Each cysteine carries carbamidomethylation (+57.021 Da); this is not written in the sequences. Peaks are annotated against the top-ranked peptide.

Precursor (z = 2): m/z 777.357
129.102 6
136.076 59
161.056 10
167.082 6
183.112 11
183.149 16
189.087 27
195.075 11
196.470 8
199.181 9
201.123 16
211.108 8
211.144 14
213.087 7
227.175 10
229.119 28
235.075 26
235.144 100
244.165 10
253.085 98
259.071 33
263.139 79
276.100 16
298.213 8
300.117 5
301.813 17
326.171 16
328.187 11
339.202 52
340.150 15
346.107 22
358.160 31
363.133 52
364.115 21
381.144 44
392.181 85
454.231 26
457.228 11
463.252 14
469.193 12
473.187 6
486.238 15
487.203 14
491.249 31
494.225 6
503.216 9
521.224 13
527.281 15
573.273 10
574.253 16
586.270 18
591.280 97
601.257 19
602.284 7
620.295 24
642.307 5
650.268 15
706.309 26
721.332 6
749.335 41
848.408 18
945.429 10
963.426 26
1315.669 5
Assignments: immonium Y at 136.076; internal PL-CO at 183.149; y2-CH4SO at 189.087; internal VE-CO at 201.123; internal VE-H2O at 211.108; internal PL at 211.144; internal DP at 213.087; internal VE at 229.119; y2-H2O at 235.075; a2 at 235.144; y2 at 253.085; b2 at 263.139; internal QM(ox) at 276.100; internal DPL at 326.171; internal VEV at 328.187; internal PLQ at 339.202; internal EVE-H2O at 340.150; internal EVE at 358.160; y3-H2O at 363.133; y3-NH3 at 364.115; y3 at 381.144; b3 at 392.181; internal DPLQ at 454.231; internal VEVE at 457.228; a4 at 463.252; internal EEVD at 473.187; internal PLQM(ox) at 486.238; internal EVEE at 487.203; b4 at 491.249; y4 at 494.225; y5-CH4SO at 527.281; y5-H2O at 573.273; y5-NH3 at 574.253; y5 at 591.280; b5-H2O at 602.284; b5 at 620.295; y6-CH4SO at 642.307; y6 at 706.309; b6 at 749.335; b7 at 848.408; b8-H2O at 945.429; b8 at 963.426
Call: YVEVEEVDPLQM(ox)S
Match confidence: confident, 99%
Competing matches: none in contention
Modifications: oxidation on M12
Chemical formula: C67H104N14O26S
Intensity explained: 82%
Protein match: cAMP-dependent protein kinase regulatory subunit (SMACR_03233, A0A8S9A2G6)
Location: 373-385
Protein's organism: Sordaria macrospora
Measured neutral mass: 1552.699 Da
Order not fixed by the main ion series: Y1-V2, M12-S13

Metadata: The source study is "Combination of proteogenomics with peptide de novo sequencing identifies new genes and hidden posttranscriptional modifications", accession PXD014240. The analysed material came from Sordaria macrospora. Recorded for this sample: strain: R19027 (wild type); genotype: wild type; genome: PRJNA391581; material: mycelium; time: 7 days; medium: BMM liquid medium; method: trypsin digestion, pH 8. Digestion enzyme: trypsin.